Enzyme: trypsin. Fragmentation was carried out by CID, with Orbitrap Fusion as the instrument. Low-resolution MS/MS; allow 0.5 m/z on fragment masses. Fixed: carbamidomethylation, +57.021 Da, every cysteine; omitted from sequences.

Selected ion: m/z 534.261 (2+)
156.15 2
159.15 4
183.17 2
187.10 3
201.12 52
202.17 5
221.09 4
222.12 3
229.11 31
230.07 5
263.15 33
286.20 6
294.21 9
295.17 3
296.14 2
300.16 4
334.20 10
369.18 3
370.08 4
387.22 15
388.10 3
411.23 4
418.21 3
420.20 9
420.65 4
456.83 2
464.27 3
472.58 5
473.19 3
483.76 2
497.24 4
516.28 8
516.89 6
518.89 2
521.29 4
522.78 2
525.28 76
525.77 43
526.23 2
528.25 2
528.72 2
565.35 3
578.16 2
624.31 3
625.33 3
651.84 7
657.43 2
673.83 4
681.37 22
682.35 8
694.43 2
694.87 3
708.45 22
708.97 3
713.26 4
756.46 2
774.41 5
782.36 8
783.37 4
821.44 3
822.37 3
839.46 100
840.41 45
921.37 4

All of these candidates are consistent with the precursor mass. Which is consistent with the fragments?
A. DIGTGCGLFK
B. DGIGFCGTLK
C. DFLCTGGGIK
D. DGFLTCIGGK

A, DIGTGCGLFK. Matched ions (b and y): 12 for A, 5 for B, 3 for C and 2 for D.

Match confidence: 0.99
Assigned peaks: 201.12 a2; 229.11 b2; 286.20 b3; 294.21 y2; 369.18 b4-H2O; 387.22 b4; 388.10 b4 iso1; 420.20 y8^2; 464.27 y4; 525.28 precursor-H2O^2; 624.31 y5; 681.37 y6; 682.35 y6 iso1; 756.46 b8-H2O; 774.41 b8; 782.36 y7; 783.37 y7 iso1; 821.44 y8-H2O; 822.37 y8-NH3; 839.46 y8; 840.41 y8 iso1; 921.37 b9